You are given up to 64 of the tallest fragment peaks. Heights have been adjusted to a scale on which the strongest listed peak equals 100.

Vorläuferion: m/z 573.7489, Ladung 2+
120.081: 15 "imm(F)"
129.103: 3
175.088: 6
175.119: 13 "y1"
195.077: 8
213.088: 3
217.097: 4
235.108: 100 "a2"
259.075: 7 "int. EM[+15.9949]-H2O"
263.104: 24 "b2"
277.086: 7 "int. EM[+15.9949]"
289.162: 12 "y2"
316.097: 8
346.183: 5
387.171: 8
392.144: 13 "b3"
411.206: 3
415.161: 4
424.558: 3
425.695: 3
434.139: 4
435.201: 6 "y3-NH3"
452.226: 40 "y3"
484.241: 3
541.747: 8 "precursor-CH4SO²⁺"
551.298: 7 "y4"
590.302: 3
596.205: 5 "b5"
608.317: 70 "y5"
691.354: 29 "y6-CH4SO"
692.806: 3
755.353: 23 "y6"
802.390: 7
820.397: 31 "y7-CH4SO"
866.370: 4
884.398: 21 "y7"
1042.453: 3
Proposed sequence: DFEM[+15.9949]GVYNR (secure, 99%)
Calculated mass: 1145.4812 Da
Mass error: +1.8 ppm
Bonds covered: 7 of 8
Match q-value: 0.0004
Protein match: Voltage-dependent anion-selective channel protein 2 (BV898_09563, A0A1W0WM24)
Neutral mass: 1145.483 Da

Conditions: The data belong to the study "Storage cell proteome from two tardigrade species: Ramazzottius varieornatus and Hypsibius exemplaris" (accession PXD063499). The study covers Ramazzottius varieornatus and Hypsibius exemplaris. Two tardigrade species with different desiccation tolerance were compared by proteomics of their isolated storage cells, aiming to identify protein differences that could explain the tolerance disparity. Storage cells were isolated from starved adult animals of each species. Sample conditions: material: storage cells; treatment: starved 48 h. Protease used: trypsin. Spectra were acquired by HCD fragmentation; the instrument was Orbitrap Exploris 480.